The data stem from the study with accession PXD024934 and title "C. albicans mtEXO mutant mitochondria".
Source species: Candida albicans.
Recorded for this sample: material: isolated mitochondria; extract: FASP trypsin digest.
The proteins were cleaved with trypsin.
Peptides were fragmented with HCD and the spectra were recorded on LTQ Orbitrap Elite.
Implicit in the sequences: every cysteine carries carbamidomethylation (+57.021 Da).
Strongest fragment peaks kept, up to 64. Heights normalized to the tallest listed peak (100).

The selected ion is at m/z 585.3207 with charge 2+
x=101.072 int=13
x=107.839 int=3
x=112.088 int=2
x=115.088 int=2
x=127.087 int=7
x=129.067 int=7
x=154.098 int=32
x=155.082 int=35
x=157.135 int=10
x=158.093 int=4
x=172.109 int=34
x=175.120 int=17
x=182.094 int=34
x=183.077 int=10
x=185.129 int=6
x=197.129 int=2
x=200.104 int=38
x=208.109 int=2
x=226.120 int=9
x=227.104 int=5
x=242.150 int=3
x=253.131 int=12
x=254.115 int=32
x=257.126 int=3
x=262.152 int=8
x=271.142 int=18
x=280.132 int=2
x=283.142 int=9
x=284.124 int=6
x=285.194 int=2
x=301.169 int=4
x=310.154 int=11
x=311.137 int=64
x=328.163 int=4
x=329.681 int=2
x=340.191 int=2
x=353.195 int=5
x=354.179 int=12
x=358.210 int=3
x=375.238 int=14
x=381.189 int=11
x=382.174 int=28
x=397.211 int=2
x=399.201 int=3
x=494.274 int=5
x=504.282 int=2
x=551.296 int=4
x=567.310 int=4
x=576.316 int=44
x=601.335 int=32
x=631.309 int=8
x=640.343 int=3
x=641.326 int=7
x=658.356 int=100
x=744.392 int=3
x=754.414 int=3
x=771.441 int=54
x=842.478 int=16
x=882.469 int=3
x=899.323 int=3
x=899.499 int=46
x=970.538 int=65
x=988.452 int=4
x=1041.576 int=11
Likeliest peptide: QAAGALGPELSR, 0.99
Modifications: none
Monoisotopic mass: 1168.6200 Da
Matched intensity: 88%
Cleavages seen: 11 of 11
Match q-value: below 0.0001
Precursor neutral mass: 1168.627 Da
Residues the ladder does not order: none
Fragment matches:
101.072  a1
112.088  immonium R-NH3
127.087  int(GP-CO)
129.067  int(AG)
155.082  int(GP)
157.135  int(AL-CO)
158.093  y1-NH3
172.109  a2
175.120  y1
182.094  b2-H2O
183.077  b2-NH3
185.129  int(AL)
200.104  b2
227.104  int(PE)
242.150  int(GAL)
253.131  b3-H2O
254.115  b3-NH3
262.152  y2
271.142  b3
284.124  int(GPE)
310.154  b4-H2O
311.137  b4-NH3
328.163  b4
329.681  y6++
340.191  int(PEL)
358.210  y3-NH3
375.238  y3
381.189  b5-H2O
382.174  b5-NH3
397.211  int(LGPE)
399.201  b5
494.274  b6-H2O
504.282  y4
551.296  b7-H2O
576.316  precursor-H2O++
601.335  y5
640.343  y6-H2O
641.326  y6-NH3
658.356  y6
754.414  y7-NH3
771.441  y7
842.478  y8
882.469  y9-NH3
899.499  y9
970.538  y10
1041.576  y11